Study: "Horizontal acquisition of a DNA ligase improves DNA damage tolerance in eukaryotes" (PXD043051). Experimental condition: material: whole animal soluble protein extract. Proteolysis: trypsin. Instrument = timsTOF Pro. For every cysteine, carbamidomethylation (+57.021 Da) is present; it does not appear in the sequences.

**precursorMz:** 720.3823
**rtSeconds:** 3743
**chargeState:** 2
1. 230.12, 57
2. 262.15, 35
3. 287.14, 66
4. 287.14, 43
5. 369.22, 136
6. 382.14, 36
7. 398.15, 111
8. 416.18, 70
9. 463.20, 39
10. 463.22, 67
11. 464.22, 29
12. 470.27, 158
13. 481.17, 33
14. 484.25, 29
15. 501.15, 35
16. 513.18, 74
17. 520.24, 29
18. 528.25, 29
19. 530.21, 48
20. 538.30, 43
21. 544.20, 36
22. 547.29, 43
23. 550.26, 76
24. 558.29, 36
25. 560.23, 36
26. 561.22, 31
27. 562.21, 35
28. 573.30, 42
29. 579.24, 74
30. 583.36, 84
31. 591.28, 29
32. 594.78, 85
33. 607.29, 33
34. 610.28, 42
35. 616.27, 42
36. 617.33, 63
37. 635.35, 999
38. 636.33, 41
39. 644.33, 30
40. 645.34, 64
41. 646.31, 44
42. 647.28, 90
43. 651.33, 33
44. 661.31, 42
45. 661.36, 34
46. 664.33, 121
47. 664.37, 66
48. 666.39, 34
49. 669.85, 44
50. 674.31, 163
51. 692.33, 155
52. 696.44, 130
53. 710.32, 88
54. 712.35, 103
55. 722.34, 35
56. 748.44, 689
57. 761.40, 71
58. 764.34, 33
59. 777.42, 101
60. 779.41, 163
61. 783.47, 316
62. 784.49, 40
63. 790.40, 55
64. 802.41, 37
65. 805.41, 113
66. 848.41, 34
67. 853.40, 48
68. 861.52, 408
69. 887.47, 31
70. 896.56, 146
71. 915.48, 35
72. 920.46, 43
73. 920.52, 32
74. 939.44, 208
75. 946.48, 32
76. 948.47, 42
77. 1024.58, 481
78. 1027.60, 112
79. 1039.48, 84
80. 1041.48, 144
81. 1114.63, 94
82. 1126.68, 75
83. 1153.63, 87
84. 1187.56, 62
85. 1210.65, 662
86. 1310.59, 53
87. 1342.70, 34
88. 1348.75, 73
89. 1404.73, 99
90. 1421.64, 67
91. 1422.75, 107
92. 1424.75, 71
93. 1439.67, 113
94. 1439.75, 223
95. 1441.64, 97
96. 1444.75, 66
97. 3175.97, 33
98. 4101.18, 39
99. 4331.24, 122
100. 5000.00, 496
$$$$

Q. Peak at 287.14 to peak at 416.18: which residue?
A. With a residue mass of 129.04, glutamate (E) matches the gap of 129.04.

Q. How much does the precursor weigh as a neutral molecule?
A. Neutral mass = 2 × (m/z − 1.00728) = 1438.750 Da.

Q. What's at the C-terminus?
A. It is arginine (R).

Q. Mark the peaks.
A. 262.15 -> y2+, 538.30 -> y4+, 635.35 -> y5+, 748.44 -> y6+, 861.52 -> y7+, 1024.58 -> y8+, 1153.63 -> y9+, 1210.65 -> y10+, 230.12 -> b2+, 287.14 -> b3+, 416.18 -> b4+, 579.24 -> b5+, 692.33 -> b6+, 805.41 -> b7+, 562.21 -> b5-NH3+, 674.31 -> b6-H2O+, 664.33 -> a6+, 777.42 -> a7+, 1439.75 -> prec+, 463.22 -> int(GEYI)

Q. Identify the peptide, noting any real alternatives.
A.
- TQGEYIIPYISR [very high, 99%]

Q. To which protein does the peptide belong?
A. Iron hydrogenase large subunit C-terminal domain-containing protein (XAT740_LOCUS17622, A0A814N1B5, Adineta ricciae), residues 197 to 208; the same sequence is also encoded elsewhere (other genes: 2).

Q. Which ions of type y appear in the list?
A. y2, y4, y5, y6, y7, y8, y9 and y10.

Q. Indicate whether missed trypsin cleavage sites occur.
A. There are none.

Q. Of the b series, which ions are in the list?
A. b2, b3, b4, b5, b6 and b7.